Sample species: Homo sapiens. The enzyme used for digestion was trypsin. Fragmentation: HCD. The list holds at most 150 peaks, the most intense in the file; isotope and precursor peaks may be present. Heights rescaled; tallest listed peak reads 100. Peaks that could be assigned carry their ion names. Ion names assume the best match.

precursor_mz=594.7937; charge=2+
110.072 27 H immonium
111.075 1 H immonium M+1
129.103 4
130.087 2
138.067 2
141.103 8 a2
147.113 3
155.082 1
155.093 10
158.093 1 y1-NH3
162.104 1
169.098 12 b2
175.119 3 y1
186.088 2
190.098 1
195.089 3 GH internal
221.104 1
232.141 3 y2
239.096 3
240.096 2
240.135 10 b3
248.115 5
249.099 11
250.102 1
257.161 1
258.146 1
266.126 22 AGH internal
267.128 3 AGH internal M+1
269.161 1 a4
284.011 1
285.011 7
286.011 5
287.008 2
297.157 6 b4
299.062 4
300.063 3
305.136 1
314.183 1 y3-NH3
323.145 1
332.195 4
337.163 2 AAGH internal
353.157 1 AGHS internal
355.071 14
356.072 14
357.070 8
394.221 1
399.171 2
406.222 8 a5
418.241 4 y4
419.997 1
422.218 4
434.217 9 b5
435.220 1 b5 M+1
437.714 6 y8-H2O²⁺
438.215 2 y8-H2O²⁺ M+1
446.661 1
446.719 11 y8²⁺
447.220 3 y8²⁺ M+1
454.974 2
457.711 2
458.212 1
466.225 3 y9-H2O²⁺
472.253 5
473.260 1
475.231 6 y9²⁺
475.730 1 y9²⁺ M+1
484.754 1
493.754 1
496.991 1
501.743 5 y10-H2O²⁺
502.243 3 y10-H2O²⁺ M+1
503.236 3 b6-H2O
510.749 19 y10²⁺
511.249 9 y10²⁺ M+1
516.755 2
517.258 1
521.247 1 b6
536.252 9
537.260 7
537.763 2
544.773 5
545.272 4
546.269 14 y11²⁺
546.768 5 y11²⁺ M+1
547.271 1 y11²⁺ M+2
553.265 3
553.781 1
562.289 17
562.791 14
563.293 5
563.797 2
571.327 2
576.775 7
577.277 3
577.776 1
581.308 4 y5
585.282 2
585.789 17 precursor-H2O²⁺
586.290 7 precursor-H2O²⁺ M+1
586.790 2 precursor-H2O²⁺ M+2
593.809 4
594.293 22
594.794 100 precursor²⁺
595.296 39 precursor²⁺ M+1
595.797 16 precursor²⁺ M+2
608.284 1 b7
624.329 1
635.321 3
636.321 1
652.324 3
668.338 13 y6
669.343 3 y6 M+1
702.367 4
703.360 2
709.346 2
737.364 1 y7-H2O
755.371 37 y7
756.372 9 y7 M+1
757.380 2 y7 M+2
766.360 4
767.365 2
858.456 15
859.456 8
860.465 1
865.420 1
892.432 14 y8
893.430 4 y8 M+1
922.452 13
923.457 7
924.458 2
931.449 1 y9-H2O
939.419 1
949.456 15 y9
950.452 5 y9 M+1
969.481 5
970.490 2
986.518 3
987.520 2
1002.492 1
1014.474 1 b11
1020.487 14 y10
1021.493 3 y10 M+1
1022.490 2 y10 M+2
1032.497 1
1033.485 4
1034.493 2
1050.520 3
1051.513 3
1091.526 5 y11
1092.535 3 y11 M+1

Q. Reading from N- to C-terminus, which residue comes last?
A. Arginine, i.e. R.

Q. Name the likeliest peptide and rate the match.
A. PAAGHSSYSVGR
Estimated confidence: 99%
Alternatives: nothing close

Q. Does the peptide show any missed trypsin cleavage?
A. None present.

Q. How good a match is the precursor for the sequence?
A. The theoretical value, m/z 594.7914, yields a relative error of +3.8 ppm.

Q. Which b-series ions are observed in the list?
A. b2, b3, b4, b5, b6, b7 and b11.